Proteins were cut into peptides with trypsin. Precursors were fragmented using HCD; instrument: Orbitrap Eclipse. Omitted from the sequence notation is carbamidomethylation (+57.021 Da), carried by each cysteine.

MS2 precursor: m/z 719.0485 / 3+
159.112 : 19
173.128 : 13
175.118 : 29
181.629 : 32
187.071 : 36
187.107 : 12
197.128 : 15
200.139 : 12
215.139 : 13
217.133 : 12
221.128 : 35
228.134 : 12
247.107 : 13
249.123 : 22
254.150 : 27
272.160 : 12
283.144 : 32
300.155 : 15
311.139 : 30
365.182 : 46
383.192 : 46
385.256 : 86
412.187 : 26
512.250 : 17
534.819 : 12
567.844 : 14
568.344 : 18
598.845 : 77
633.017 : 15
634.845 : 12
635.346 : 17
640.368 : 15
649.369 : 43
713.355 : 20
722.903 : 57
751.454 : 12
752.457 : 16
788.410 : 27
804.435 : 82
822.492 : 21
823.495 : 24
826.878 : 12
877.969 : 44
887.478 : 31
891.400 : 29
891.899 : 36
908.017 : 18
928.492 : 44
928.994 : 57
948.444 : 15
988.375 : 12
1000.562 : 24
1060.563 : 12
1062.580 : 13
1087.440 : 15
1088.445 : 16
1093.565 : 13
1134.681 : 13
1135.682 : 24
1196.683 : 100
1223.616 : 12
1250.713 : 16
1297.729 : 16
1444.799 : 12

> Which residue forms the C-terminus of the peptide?
Arginine, i.e. R.

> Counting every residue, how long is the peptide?
The peptide is 18 residues long.

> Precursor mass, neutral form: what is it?
2154.124 Da, calculated as (m/z − 1.00728) × 3.

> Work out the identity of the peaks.
y1 +R = 175.118, y3 +PI = 385.256, y6 +CKD = 788.410, y7 +V = 887.478, y8 +L = 1000.562, y10 +PV = 1196.683, y10²⁺ = 598.845, y11 +T = 1297.729, y11²⁺ = 649.369, y12 +F = 1444.799, y12²⁺ = 722.903, y13²⁺ +Y = 804.435, y14²⁺ +F = 877.969, y15²⁺ +T = 928.492, b2 +EG = 187.071, b3 +I = 300.155, y11-H2O²⁺ = 640.368, b4-H2O = 383.192, a3 = 272.160, internal PV = 197.128, internal IT = 215.139, internal TF-CO = 221.128, internal TF = 249.123, internal FY-CO = 283.144, internal FY = 311.139, internal TFY = 412.187, y15²⁺ 13C = 928.994

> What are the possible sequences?
EGITFYFTPVLVCKDPIR [0.99]

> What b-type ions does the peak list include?
b2 and b3.

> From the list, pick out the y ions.
y1, y3, y6, y7, y8, y10, y11, y12, y13, y14 and y15.